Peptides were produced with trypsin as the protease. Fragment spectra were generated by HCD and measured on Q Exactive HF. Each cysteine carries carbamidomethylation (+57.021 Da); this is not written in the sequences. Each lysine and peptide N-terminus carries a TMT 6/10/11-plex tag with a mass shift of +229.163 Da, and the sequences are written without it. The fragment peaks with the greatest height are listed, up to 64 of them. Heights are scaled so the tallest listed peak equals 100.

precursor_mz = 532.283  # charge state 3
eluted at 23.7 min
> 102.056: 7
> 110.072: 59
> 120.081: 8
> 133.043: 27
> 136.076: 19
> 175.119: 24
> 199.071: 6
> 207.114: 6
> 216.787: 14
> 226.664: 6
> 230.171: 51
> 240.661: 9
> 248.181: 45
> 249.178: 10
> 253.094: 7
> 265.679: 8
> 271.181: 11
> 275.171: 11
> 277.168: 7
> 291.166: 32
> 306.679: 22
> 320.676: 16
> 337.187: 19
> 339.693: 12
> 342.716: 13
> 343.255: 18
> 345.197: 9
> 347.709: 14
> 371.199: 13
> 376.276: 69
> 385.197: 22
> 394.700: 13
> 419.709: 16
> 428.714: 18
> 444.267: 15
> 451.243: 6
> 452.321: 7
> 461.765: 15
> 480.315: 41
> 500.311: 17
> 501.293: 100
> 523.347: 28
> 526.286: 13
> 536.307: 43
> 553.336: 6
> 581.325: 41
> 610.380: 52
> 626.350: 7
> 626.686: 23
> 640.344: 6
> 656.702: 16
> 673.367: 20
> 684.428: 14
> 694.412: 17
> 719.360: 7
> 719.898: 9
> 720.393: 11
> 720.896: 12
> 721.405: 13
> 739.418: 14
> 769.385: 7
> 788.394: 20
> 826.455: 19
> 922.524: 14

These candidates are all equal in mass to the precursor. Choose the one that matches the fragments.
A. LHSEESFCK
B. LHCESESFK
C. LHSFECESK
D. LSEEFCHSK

Choose B, LHCESESFK. Counting the matched b and y ions gives 5 for A, 13 for B, 4 for C and 2 for D.

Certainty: very high
Annotated peaks: 376.276 y1; 110.072 imm. H; 610.380 y3; 230.171 tag ion; 480.315 b2; 523.347 y2; 133.043 imm. C(cam); 385.197 b4++; 826.455 y5; 343.255 b1; 428.714 b5++; 320.676 b3++; 419.709 b5-H2O++; 739.418 y4; 526.286 p-H2O+++; 721.405 y4-H2O; 240.661 b2++; 120.081 imm. F; 452.321 a2; 102.056 imm. E; 769.385 b4; 640.344 b3